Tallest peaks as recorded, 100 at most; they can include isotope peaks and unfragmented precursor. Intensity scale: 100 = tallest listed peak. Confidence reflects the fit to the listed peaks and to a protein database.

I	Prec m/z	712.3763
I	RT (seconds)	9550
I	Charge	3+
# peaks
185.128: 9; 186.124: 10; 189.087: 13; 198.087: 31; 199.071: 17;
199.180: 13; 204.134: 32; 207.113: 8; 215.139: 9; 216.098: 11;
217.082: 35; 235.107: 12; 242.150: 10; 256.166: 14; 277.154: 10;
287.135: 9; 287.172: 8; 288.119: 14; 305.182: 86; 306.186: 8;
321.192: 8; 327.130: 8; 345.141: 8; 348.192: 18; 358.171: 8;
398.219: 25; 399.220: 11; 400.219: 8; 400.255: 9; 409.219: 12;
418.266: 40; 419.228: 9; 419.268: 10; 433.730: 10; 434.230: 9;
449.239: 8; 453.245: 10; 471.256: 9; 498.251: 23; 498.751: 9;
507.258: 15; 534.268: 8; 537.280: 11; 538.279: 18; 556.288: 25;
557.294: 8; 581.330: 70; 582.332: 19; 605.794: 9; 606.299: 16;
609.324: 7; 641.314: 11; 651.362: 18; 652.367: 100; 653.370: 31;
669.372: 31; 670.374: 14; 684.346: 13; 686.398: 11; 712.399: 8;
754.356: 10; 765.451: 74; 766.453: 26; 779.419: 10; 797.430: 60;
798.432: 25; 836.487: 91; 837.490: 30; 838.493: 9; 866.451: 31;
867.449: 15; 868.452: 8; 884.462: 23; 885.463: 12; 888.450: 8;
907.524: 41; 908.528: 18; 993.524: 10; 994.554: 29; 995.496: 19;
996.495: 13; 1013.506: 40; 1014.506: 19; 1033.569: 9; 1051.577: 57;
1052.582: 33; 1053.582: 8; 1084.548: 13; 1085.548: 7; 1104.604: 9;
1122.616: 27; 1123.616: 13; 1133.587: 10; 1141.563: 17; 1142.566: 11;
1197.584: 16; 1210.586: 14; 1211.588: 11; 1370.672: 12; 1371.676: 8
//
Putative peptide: LFHGTLQSEAGSAALAYLTGK
Assignment confidence: firm
Next best: n/a
Mods: none; Elemental formula: C96H151N25O30; Mass error: +0.6 ppm; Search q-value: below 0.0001; Neutral mass: 2134.107 Da; Order not shown by the fragments: L1-H3, G4-T5, G20-K21
Assigned peaks: 185.13 (internal AL); 186.12 (y2-H2O); 189.09 (internal SE-CO); 198.09 (internal QS-H2O); 199.07 (internal SE-H2O); 204.13 (y2); 207.11 (internal AY-CO); 215.14 (internal TL); 216.10 (internal QS); 217.08 (internal SE); 235.11 (internal AY); 242.15 (internal LQ); 256.17 (internal AAL); 277.15 (internal YL); 287.14 (internal AGSA); 287.17 (y3-H2O); 288.12 (internal SEA); 305.18 (y3); 306.19 (y3 13C); 327.13 (internal QSE-H2O); 345.14 (internal QSE); 348.19 (internal LAY); 398.22 (b3); 399.22 (b3 13C); 400.22 (internal GTLQ); 400.26 (y4-H2O); 409.22 (internal HGTL); 418.27 (y4); 419.23 (internal ALAY); 419.27 (y4 13C); 433.73 (b8-H2O++); 434.23 (b8-H2O++ 13C); 449.24 (internal AYLT); 498.25 (b9-H2O++); 498.75 (b9-H2O++ 13C); 507.26 (b9++); 538.28 (b5-H2O); 556.29 (b5); 557.29 (b5 13C); 581.33 (y5); 582.33 (y5 13C); 605.79 (b12-H2O++); 641.31 (b13-H2O++); 651.36 (b6-H2O); 652.37 (y6); 653.37 (y6 13C); 669.37 (b6); 670.37 (b6 13C); 765.45 (y7); 766.45 (y7 13C); 779.42 (b7-H2O); 797.43 (b7); 798.43 (b7 13C); 836.49 (y8); 837.49 (y8 13C); 838.49 (y8 13C2); 866.45 (b8-H2O); 867.45 (b8-H2O 13C); 868.45 (b8-H2O 13C2); 884.46 (b8); 885.46 (b8 13C); 907.52 (y9); 908.53 (y9 13C); 994.55 (y10); 995.50 (b9-H2O); 996.50 (b9-H2O 13C); 1013.51 (b9); 1014.51 (b9 13C); 1033.57 (y11-H2O); 1051.58 (y11); 1052.58 (y11 13C); 1053.58 (y11 13C2); 1084.55 (b10); 1085.55 (b10 13C); 1104.60 (y12-H2O); 1122.62 (y12); 1123.62 (y12 13C); 1141.56 (b11); 1142.57 (b11 13C); 1210.59 (b12-H2O); 1211.59 (b12-H2O 13C); 1370.67 (b14); 1371.68 (b14 13C)

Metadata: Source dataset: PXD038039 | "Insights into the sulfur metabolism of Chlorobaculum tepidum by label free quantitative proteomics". The sample derives from Chlorobaculum tepidum TLS. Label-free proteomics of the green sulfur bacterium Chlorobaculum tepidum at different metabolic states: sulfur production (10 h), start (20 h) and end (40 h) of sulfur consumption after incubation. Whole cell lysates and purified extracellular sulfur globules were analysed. Experimental condition: material: whole cell lysate; time: 40 hours post incubation. Cleaved with trypsin. Fragmentation technique: HCD.